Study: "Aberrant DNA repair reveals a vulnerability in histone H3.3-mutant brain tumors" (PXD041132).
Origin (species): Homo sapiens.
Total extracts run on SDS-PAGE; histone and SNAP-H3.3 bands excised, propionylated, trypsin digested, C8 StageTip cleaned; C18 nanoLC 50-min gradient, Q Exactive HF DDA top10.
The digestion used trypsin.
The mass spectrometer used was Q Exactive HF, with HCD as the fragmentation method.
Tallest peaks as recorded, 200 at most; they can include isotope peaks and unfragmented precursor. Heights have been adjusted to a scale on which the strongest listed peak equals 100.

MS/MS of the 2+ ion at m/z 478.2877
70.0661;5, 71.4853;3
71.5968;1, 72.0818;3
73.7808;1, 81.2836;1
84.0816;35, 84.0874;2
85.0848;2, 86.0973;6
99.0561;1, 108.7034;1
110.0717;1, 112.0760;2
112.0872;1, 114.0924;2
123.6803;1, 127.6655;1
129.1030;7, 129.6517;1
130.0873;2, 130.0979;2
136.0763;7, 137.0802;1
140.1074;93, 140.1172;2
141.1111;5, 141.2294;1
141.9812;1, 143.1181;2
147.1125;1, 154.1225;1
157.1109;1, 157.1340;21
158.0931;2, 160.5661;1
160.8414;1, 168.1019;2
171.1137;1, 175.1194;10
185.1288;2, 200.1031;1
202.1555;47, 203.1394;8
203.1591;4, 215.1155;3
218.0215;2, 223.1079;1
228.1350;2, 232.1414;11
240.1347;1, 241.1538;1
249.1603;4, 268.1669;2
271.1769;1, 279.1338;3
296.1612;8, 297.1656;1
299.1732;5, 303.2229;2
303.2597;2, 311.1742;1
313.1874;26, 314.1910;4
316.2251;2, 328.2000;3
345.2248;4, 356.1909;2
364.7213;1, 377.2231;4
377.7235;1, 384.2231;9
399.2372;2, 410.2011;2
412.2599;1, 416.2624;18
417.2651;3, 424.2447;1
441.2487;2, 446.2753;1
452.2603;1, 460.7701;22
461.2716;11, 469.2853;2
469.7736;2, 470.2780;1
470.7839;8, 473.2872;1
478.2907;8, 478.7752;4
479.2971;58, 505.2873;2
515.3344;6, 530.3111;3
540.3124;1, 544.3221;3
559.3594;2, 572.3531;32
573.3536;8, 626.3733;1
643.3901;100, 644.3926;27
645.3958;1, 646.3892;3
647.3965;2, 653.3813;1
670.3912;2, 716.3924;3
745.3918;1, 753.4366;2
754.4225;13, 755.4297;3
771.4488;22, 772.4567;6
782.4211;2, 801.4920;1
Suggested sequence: K(prop)QAGVAIGR, moderate; or (prop)-KQAGVAIGR, very weak
Too few site-determining ions to place the modification firmly.
From protein: PHD finger-like domain-containing protein 5A (PHF5A, Q7RTV0)
Peak identities (top candidate): [(643.3901, "y7"), (572.3531, "y6"), (644.3926, "y7+i"), (313.1874, "b2"), (771.4488, "y8"), (157.1340, "a1"), (416.2624, "y4"), (754.4225, "y8-NH3"), (232.1414, "y2"), (175.1194, "y1"), (384.2231, "b3"), (296.1612, "b2-NH3"), (478.2907, "precursor(2+)"), (573.3536, "y6+i"), (772.4567, "y8+i"), (86.0973, "immonium L/I"), (515.3344, "y5"), (299.1732, "int AGVA"), (345.2248, "y3"), (314.1910, "b2+i"), (417.2651, "y4+i"), (328.2000, "y3-NH3"), (755.4297, "y8-NH3+i"), (215.1155, "y2-NH3"), (72.0818, "immonium V"), (143.1181, "int VA-CO"), (185.1288, "int AI"), (469.7736, "precursor-NH3(2+)"), (441.2487, "b4"), (158.0931, "y1-NH3"), (469.2853, "precursor-H2O(2+)"), (228.1350, "int AGV"), (356.1909, "int QAGV"), (399.2372, "y4-NH3"), (297.1656, "b2-NH3+i"), (540.3124, "b5"), (470.2780, "precursor-NH3(2+)+i"), (645.3958, "y7+2i"), (200.1031, "int QA"), (171.1137, "int VA"), (112.0872, "immonium R-NH3")]